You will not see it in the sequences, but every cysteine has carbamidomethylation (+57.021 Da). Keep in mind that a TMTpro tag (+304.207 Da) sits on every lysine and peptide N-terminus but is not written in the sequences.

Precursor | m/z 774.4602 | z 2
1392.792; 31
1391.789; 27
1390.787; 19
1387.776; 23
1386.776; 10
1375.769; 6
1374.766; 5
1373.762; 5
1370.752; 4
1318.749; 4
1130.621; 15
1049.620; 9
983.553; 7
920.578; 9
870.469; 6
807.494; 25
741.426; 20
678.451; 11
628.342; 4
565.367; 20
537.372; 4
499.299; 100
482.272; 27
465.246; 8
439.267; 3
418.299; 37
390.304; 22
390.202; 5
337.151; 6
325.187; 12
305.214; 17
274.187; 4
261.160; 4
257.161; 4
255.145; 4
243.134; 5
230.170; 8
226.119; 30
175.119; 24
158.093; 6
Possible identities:
1) LFLELEPQVR | 99%
Modified residues: only the fixed ones
Chemical formula: C66[13C]7H119N15[15N]2O19
Precursor mass error: +1.0 ppm
Bond coverage: 8 of 9
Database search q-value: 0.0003
Protein's organism: Rattus norvegicus
Neutral mass: 1546.906 Da
Labelled peaks: 158.093 (y1-NH3), 175.119 (y1), 226.119 (int PQ), 243.134 (int LE), 257.161 (y2-NH3), 261.160 (int FL), 274.187 (y2), 305.214 (cleaved tag), 325.187 (int PQV), 390.202 (int FLE), 390.304 (a1), 418.299 (b1), 482.272 (y4-NH3), 499.299 (y4), 537.372 (a2), 565.367 (b2), 628.342 (y5), 678.451 (b3), 741.426 (y6), 807.494 (b4), 870.469 (y7), 920.578 (b5), 983.553 (y8), 1049.620 (b6), 1130.621 (y9)

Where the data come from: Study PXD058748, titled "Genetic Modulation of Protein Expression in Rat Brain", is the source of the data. This one is from Rattus norvegicus. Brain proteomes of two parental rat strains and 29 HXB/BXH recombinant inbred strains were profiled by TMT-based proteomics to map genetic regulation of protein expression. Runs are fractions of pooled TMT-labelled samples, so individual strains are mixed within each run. The sample: material: whole brain. Protein cleavage by trypsin. The spectra come from Orbitrap Fusion, and fragmentation was by HCD.